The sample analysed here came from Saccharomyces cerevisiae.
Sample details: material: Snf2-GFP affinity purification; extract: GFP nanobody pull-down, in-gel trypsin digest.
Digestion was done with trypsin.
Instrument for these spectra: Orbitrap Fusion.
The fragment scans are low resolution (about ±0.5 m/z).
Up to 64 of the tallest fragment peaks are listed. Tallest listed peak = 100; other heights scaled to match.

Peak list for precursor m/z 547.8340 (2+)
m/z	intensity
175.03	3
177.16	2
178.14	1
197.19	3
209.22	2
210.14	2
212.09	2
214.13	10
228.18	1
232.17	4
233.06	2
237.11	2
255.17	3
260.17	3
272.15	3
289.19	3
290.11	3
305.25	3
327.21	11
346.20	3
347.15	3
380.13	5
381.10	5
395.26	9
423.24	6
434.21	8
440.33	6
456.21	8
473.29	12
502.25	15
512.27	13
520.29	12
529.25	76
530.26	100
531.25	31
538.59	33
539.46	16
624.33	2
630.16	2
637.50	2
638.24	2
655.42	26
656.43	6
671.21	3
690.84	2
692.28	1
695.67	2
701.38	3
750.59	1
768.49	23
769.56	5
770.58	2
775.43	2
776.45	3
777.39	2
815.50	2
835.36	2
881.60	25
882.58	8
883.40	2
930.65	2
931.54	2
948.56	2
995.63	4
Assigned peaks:
- y2+, 260.17
- y5+, 655.42
- y6+, 768.49
- y7+, 881.60
- y8+, 995.63
- b2+, 214.13
- b3+, 327.21
- b4+, 440.33
- b8+, 948.56
- y5-H2O+, 637.50
- b2-NH3+, 197.19
- b4-NH3+, 423.24
- prec-H2O++, 538.59
- y5+ isotope, 656.43
- y6+ isotope, 769.56
- y7+ isotope, 882.58
Potential peptides:
  VNLITFFLK (secure, 99%)
Mods: none | Error: -0.1 ppm | Intensity explained: 31% | Cleavages seen: 6 of 8 | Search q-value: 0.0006 | Source protein: Reticulon-like protein 1 (RTN1, Q04947) | Residues: 49-57 | Protein's organism: Saccharomyces cerevisiae | Measured neutral mass: 1093.653 Da